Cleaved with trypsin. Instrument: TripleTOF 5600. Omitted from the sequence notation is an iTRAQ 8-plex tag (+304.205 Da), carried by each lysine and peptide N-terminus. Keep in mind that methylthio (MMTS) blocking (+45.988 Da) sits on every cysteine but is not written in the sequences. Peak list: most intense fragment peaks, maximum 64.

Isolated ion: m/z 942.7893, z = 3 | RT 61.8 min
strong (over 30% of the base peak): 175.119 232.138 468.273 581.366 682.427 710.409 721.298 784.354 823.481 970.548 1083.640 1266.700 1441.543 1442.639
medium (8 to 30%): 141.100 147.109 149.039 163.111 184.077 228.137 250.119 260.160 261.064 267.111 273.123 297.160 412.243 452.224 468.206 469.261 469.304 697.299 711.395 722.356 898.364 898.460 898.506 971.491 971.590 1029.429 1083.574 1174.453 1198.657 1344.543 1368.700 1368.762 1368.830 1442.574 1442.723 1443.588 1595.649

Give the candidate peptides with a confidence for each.
#1 YIELFLNSTPGGGSGMGGSGMGGYGR, 99%

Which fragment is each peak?
ion	m/z
y1	175.119
y2	232.138
y4	452.224
b1	468.273
b2	581.366
y7	697.299
b3	710.409
y17++	721.298
y8	784.354
b4	823.481
b5	970.548
y11	1029.429
b6	1083.640
b8-H2O	1266.700
y16	1344.543
b9-NH3	1368.762

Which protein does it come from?
Heterogeneous nuclear ribonucleoprotein H3 (HNRNPH3, P31942), residues 262 to 287.

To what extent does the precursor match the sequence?
Calculated m/z: 942.7879; error: +1.5 ppm.

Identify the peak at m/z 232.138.
m/z: 232.138 | Ion: y2 | Description: the last 2 residues (GR), charge 1+

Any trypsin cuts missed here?
No site was missed.